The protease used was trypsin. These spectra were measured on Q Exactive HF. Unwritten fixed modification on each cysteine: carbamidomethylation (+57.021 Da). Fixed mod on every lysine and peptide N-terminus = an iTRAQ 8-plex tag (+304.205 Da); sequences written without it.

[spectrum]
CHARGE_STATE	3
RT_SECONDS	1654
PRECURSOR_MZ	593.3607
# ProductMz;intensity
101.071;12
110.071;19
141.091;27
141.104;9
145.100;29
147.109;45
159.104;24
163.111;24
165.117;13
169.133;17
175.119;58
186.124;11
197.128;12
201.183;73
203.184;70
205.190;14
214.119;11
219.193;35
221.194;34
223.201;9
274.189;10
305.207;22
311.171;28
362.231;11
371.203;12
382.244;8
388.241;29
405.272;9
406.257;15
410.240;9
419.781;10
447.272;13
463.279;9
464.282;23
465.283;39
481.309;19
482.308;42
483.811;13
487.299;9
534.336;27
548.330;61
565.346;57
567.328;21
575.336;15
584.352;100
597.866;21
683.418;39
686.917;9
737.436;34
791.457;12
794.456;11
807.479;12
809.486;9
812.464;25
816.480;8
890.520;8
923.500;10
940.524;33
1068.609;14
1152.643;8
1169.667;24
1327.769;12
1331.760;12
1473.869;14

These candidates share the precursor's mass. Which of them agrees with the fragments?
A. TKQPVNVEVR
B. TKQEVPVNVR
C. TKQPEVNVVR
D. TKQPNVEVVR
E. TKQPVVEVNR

B
Per candidate, the matched b and y ions number 8 for A, 13 for B, 9 for C, 8 for D and 7 for E.

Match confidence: firm, 99%
Fragment assignments: imm. Q at 101.071; y1 at 175.119; y2 at 274.189; internal PVN at 311.171; y3-NH3 at 371.203; b1 at 406.257; internal VPVN at 410.240; b2++ at 419.781; b3++ at 483.811; y4 at 487.299; b4++ at 548.330; y5-NH3 at 567.328; y5 at 584.352; b5++ at 597.866; y6 at 683.418; y9++ at 686.917; y7-H2O at 794.456; y7 at 812.464; y8-NH3 at 923.500; y8 at 940.524